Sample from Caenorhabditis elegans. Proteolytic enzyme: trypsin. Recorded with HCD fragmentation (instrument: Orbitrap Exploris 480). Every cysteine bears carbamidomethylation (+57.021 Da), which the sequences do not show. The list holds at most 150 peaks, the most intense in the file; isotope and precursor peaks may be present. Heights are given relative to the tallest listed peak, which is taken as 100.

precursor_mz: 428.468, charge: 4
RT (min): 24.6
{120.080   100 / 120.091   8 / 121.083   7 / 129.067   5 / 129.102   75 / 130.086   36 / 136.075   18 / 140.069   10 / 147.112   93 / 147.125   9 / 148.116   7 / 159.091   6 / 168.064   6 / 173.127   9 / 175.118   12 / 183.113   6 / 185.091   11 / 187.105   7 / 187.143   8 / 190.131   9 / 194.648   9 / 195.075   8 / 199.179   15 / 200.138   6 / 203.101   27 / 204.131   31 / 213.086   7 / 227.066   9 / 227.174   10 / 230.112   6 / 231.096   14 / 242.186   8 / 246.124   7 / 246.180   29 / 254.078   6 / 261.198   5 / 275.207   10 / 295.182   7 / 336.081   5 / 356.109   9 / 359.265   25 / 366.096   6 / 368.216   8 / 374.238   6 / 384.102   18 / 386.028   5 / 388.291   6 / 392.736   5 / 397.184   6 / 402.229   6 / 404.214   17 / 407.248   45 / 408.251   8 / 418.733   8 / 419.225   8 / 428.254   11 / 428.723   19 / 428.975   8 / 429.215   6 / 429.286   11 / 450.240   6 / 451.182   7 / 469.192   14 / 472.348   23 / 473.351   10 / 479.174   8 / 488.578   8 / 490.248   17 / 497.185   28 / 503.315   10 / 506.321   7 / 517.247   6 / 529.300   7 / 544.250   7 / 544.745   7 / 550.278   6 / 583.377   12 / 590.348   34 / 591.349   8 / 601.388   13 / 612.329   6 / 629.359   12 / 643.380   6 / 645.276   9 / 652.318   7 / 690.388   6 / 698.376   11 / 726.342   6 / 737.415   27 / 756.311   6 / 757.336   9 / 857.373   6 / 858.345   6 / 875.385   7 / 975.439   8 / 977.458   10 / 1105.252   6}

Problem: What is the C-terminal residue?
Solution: Residue: lysine (K).

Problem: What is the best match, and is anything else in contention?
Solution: TEEERETVFSDLKK
Match confidence: confident, 99%

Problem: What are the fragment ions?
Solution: 147.112 y(1) +K, 275.207 y(2) +K, 388.291 y(3) +L, 194.648 y(3)^2, 503.315 y(4) +D, 590.348 y(5) +S, 737.415 y(6) +F, 231.096 b(2) +TE, 645.276 b(5) +EER, 129.102 y(1)-H2O, 130.086 y(1)-NH3, 213.086 b(2)-H2O, 756.311 b(6)-H2O, 858.345 b(7)-NH3, 203.101 a(2), 120.080 F immonium, 121.083 F immonium isotope, 148.116 y(1) isotope, 591.349 y(5) isotope

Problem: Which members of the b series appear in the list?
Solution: b2 and b5.

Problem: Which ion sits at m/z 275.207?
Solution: The identity of the m/z 275.207 peak is y(2): the last 2 residues (KK), charge 1+.

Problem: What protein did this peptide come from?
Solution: Protein cbp-1 (cbp-1, P34545), residues 1869 to 1882.

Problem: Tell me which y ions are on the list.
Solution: y1, y2, y3, y4, y5 and y6.